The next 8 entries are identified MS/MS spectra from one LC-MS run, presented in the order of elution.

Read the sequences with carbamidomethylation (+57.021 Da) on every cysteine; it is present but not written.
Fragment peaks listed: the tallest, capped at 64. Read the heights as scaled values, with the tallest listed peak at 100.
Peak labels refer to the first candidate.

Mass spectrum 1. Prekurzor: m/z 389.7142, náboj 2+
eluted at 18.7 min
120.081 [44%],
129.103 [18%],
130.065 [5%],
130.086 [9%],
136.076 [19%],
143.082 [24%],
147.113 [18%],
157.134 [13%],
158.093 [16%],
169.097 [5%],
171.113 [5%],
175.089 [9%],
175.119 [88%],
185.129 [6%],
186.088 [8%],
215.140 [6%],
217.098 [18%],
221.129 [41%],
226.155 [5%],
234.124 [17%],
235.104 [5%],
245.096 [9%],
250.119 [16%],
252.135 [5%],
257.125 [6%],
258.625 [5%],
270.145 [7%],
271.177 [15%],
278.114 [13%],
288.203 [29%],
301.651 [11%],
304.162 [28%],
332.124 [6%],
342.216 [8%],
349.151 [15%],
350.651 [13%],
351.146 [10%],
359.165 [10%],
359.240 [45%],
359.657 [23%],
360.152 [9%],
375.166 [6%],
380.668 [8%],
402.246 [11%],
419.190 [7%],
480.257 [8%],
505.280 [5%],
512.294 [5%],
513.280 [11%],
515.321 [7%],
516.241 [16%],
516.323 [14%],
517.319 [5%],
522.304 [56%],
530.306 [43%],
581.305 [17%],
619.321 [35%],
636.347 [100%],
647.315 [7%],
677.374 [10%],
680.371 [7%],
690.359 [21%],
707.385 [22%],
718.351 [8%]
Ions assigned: 136.076 [imm. Y] | 143.082 [b2] | 157.134 [int AL-CO] | 158.093 [y1-NH3] | 175.119 [y1] | 185.129 [int AL] | 186.088 [int AN] | 250.119 [int NY-CO] | 257.125 [b3] | 271.177 [y2-NH3] | 278.114 [int NY] | 288.203 [y2] | 342.216 [y3-NH3] | 349.151 [int ANY] | 359.240 [y3] | 505.280 [y4-NH3] | 522.304 [y4] | 619.321 [y5-NH3] | 636.347 [y5] | 690.359 [y6-NH3] | 707.385 [y6]
Candidates, best first:
- AANYALR (prob. 99%)
Backbone bonds with an ion: 6 of 6; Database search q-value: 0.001; Neutral mass: 777.414 Da; Order taken from the database: none

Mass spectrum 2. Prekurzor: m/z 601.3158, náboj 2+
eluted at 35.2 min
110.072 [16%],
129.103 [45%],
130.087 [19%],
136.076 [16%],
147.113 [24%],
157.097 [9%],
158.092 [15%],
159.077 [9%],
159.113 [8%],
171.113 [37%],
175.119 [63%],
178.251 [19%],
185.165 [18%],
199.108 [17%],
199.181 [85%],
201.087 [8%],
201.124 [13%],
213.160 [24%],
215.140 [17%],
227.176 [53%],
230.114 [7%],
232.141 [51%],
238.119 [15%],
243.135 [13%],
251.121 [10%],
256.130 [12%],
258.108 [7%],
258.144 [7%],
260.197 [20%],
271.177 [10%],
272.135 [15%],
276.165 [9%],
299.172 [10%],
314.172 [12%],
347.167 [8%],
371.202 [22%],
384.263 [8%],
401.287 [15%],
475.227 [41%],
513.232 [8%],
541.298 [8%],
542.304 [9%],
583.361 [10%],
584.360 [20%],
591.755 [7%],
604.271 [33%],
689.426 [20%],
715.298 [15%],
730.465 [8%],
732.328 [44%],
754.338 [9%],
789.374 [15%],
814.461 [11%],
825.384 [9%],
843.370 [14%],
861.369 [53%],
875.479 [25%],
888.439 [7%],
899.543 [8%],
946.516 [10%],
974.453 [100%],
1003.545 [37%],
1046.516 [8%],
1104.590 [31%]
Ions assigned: 158.092 [y1-NH3] | 175.119 [y1] | 199.181 [a2] | 215.140 [int LE-CO] | 227.176 [b2] | 230.114 [int EQ-CO] | 232.141 [y2] | 238.119 [y5(2+)] | 243.135 [int LE] | 258.108 [int EQ] | 347.167 [y3] | 475.227 [y5] | 604.271 [y6] | 715.298 [y7-NH3] | 732.328 [y7] | 861.369 [y8] | 974.453 [y9]
Candidates, best first:
- LILEQEGADGR isolated at M+1 (prob. 99%)
Backbone bonds with an ion: 8 of 10; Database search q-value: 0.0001; From protein: Ribosome maturation factor RimM (rimM, Q2RJV5); Protein positions: 39-49; Neutral mass: 1200.617 Da (M+1 peak); Order taken from the database: G7-A8

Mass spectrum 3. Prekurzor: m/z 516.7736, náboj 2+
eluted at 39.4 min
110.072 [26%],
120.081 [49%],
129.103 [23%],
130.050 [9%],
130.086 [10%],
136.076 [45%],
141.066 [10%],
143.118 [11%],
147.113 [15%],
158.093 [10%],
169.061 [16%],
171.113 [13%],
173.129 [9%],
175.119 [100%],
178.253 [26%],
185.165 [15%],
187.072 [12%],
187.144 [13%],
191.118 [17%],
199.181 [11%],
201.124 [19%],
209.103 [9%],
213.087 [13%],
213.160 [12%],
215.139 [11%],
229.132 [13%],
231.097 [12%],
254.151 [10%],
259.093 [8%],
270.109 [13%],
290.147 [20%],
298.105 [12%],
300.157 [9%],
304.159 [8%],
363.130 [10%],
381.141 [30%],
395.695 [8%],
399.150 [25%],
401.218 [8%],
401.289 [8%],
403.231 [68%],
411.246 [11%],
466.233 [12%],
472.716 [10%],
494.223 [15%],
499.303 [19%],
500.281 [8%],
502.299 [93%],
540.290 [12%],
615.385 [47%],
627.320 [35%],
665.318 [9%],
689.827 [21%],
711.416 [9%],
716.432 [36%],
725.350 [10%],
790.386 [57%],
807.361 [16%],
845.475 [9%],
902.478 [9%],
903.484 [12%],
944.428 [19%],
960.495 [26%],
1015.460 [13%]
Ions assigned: 158.093 [y1-NH3] | 169.061 [b2-H2O] | 175.119 [y1] | 187.072 [b2] | 290.147 [y2] | 298.105 [b3-H2O] | 399.150 [b4-H2O] | 403.231 [y3] | 502.299 [y4] | 615.385 [y5] | 716.432 [y6] | 845.475 [y7]
Candidates, best first:
- EGETLVLDR isolated at M+1 (prob. 99%)
Backbone bonds with an ion: 7 of 8; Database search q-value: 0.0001; From protein: tRNA(Ile)-lysidine synthase (tilS, Q2RM96); Protein positions: 247-255; Neutral mass: 1031.533 Da (M+1 peak); Order taken from the database: E1-G2

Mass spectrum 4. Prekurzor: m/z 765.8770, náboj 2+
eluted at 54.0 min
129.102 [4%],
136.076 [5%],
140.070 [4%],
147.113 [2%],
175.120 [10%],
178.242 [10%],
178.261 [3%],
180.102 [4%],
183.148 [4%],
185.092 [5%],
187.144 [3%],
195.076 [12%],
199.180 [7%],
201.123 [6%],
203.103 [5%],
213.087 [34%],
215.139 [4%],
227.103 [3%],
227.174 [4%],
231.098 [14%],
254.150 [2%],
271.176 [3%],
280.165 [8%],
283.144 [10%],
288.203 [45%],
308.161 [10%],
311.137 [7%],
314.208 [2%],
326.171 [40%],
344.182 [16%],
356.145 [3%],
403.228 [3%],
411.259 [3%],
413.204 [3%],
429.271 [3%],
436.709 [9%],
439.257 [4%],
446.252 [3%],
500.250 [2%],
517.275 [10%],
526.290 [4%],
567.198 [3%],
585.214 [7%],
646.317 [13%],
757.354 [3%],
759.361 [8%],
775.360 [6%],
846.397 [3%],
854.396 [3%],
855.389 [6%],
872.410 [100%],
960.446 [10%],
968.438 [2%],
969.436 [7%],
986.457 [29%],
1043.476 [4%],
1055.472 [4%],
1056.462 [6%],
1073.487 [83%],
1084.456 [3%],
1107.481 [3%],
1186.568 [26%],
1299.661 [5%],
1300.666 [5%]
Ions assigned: 175.120 [y1] | 187.144 [int TL-CO] | 199.180 [int LL-CO] | 201.123 [int LS] | 203.103 [a2] | 213.087 [b2-H2O] | 215.139 [int TL] | 227.103 [int PE] | 227.174 [int LL] | 231.098 [b2] | 271.176 [y2-NH3] | 288.203 [y2] | 314.208 [int LLS] | 326.171 [b3-H2O] | 344.182 [b3] | 356.145 [int PEE] | 403.228 [y3] | 436.709 [y7(2+)] | 439.257 [b4-H2O] | 500.250 [y4-NH3] | 517.275 [y4] | 526.290 [b5-H2O] | 585.214 [int PEEND] | 646.317 [y5] | 757.354 [y6-H2O] | 775.360 [y6] | 854.396 [y7-H2O] | 855.389 [y7-NH3] | 872.410 [y7] | 968.438 [y8-H2O] | 969.436 [y8-NH3] | 986.457 [y8] | 1055.472 [y9-H2O] | 1056.462 [y9-NH3] | 1073.487 [y9] | 1186.568 [y10] | 1299.661 [y11] | 1300.666 [y11 isotope]
Candidates, best first:
- ETLLSNPEENDLR isolated at M+1 (prob. 99%)
Backbone bonds with an ion: 11 of 12; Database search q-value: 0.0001; From protein: Fructose-bisphosphate aldolase (Moth_0609, Q2RKV0); Protein positions: 245-257; Neutral mass: 1529.739 Da (M+1 peak); Order taken from the database: E1-T2

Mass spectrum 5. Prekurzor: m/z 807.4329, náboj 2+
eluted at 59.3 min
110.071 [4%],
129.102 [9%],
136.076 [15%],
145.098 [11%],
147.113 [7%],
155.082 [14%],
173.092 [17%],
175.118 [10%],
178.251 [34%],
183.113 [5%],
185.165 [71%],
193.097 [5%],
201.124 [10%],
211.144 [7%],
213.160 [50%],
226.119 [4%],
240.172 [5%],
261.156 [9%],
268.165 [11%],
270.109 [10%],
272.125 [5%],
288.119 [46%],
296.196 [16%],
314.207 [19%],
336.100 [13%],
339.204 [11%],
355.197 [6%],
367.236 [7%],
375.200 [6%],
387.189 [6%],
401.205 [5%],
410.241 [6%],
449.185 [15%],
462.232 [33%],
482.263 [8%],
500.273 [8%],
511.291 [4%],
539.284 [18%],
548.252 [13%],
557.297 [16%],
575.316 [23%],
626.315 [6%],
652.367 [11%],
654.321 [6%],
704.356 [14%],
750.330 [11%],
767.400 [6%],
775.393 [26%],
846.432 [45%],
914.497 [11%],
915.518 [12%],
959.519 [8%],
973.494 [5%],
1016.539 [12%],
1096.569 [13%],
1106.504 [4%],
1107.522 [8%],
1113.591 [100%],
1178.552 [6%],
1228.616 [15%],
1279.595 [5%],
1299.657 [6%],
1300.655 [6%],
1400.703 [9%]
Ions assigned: 129.102 [y1-H2O] | 145.098 [int TA-CO] | 147.113 [y1] | 155.082 [int PG] | 173.092 [int TA] | 183.113 [int VT-H2O] | 185.165 [a2] | 201.124 [int VT] | 213.160 [b2] | 261.156 [y2] | 268.165 [int PGI] | 270.109 [int DPG] | 272.125 [int AAE] | 288.119 [int TAD] | 296.196 [b3-H2O] | 314.207 [b3] | 339.204 [int PGIA] | 367.236 [b4-H2O] | 375.200 [y3] | 387.189 [int VTAD] | 401.205 [int AEIS] | 410.241 [int PGIAA] | 462.232 [y4] | 482.263 [b5-H2O] | 500.273 [b5] | 539.284 [int PGIAAE] | 557.297 [y11(2+)] | 575.316 [y5] | 704.356 [y6] | 775.393 [y7] | 846.432 [y8] | 959.519 [y9] | 1016.539 [y10] | 1096.569 [y11-NH3] | 1113.591 [y11] | 1228.616 [y12] | 1299.657 [y13] | 1300.655 [y13 isotope] | 1400.703 [y14]
Candidates, best first:
- LVTADPGIAAEISNNK isolated at M+1 (prob. 99%)
Backbone bonds with an ion: 14 of 15; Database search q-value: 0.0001; Neutral mass: 1612.851 Da (M+1 peak); Order taken from the database: L1-V2

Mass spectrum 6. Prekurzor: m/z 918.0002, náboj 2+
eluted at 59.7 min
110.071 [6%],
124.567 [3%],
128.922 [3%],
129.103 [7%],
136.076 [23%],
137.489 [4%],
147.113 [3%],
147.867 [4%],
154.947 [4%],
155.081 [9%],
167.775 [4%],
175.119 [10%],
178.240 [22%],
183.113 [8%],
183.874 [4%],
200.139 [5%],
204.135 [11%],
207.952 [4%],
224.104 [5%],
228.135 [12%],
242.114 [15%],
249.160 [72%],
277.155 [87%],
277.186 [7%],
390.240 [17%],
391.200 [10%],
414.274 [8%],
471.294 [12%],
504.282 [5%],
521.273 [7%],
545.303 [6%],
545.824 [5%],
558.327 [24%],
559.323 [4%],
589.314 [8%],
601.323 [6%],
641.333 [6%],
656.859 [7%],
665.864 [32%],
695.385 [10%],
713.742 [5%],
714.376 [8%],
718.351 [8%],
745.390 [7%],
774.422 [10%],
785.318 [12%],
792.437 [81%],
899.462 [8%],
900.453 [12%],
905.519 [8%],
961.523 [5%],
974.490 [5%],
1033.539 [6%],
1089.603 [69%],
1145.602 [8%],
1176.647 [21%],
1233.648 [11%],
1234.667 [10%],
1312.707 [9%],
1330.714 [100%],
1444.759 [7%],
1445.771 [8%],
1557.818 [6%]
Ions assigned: 110.071 [imm. H] | 129.103 [y1-H2O] | 136.076 [imm. Y] | 147.113 [y1] | 155.081 [int PG] | 200.139 [int LN-CO] | 204.135 [y2] | 224.104 [int PGS-H2O] | 228.135 [int LN] | 242.114 [int PGS] | 249.160 [a2] | 277.155 [b2] | 390.240 [b3] | 391.200 [int YLN] | 414.274 [y4] | 471.294 [y5] | 504.282 [b4] | 545.303 [y11(2+)] | 558.327 [y6] | 589.314 [int PHSGPL] | 641.333 [b6-NH3] | 656.859 [y14-H2O(2+)] | 665.864 [y14(2+)] | 695.385 [y7] | 714.376 [y15-NH3(2+)] | 745.390 [b7] | 774.422 [y8-H2O] | 792.437 [y8] | 905.519 [y9] | 1089.603 [y11] | 1176.647 [y12] | 1233.648 [y13] | 1312.707 [y14-H2O] | 1330.714 [y14] | 1444.759 [y15] | 1445.771 [y15 isotope]
Candidates, best first:
- LYLNPGSPSLPHSGPLGK isolated at M+1 (prob. 99%)
Backbone bonds with an ion: 14 of 17; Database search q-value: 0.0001; Neutral mass: 1833.986 Da (M+1 peak); Order taken from the database: L1-Y2, P8-S9, P15-L16

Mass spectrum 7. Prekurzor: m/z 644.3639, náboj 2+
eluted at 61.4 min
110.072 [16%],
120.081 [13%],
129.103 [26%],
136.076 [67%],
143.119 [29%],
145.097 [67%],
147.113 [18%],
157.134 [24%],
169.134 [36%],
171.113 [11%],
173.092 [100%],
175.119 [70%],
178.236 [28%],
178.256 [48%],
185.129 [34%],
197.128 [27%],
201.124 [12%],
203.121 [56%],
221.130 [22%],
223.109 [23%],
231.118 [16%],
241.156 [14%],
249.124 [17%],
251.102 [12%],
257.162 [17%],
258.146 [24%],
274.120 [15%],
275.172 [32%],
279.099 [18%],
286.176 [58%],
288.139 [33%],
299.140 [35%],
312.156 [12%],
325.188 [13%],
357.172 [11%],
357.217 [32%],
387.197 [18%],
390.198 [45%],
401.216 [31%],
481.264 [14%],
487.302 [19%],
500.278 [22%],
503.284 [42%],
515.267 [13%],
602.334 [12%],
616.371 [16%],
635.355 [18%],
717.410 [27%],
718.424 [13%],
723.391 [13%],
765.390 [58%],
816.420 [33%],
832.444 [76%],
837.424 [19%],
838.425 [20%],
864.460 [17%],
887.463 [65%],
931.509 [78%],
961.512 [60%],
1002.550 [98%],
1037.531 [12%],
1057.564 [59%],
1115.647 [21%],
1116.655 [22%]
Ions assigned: 129.103 [y1-H2O] | 145.097 [a2] | 147.113 [y1] | 173.092 [b2] | 257.162 [y2-H2O] | 258.146 [y2-NH3] | 275.172 [y2] | 286.176 [b3] | 357.217 [b4] | 390.198 [y3] | 503.284 [y4] | 616.371 [y5] | 635.355 [parent-H2O(2+)] | 717.410 [y6] | 832.444 [y7] | 931.509 [y8] | 1002.550 [y9] | 1115.647 [y10] | 1116.655 [y10 isotope]
Candidates, best first:
- TAIAVDTIIN(+0.98)QK (prob. 99%)
Backbone bonds with an ion: 10 of 11; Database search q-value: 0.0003; Neutral mass: 1286.713 Da; Order taken from the database: T1-A2

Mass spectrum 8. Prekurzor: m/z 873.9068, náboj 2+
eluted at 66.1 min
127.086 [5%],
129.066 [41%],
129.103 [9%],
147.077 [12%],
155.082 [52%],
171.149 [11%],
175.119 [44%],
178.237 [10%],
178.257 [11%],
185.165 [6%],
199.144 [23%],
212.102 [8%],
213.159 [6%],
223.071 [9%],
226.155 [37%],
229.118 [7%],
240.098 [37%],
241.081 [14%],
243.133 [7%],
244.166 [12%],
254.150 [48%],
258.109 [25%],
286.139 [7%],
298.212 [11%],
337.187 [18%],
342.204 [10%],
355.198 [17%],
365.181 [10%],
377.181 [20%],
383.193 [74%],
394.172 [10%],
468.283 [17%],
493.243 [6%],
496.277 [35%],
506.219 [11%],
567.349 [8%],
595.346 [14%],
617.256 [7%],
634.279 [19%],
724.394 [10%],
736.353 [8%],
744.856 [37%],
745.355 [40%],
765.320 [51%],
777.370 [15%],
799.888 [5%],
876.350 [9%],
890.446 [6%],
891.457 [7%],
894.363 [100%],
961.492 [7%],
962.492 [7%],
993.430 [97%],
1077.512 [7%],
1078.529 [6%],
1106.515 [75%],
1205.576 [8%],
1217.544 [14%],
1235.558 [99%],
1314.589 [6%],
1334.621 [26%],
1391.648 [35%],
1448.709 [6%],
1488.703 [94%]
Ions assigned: 127.086 [int PG-CO] | 155.082 [int PG] | 175.119 [y1] | 185.165 [int LV-CO] | 213.159 [int LV] | 229.118 [int VE] | 240.098 [b2-H2O] | 241.081 [b2-NH3] | 243.133 [int EL] | 254.150 [int PGV] | 258.109 [b2] | 286.139 [int GVE] | 342.204 [int VEL] | 377.181 [y3] | 383.193 [int PGVE] | 394.172 [b4-H2O] | 493.243 [b5-H2O] | 496.277 [int PGVEL] | 506.219 [y4] | 595.346 [int PGVELV] | 617.256 [y5-NH3] | 634.279 [y5] | 736.353 [b7-NH3] | 744.856 [y13(2+)] | 745.355 [y13(2+) isotope] | 765.320 [y6] | 876.350 [y7-H2O] | 894.363 [y7] | 993.430 [y8] | 1106.515 [y9] | 1217.544 [y10-H2O] | 1235.558 [y10] | 1334.621 [y11] | 1391.648 [y12] | 1488.703 [y13]
Candidates, best first:
- EQPGVELVEMQESDR isolated at M+1 (prob. 99%)
Backbone bonds with an ion: 12 of 14; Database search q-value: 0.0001; Neutral mass: 1745.799 Da (M+1 peak); Order taken from the database: E1-Q2, S13-D14

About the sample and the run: Sample species: Moorella thermoacetica ATCC 39073. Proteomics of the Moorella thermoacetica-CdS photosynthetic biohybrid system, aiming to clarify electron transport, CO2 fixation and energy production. The peptides come from proteins digested with trypsin. Which instrument and fragmentation? Orbitrap Fusion Lumos and HCD.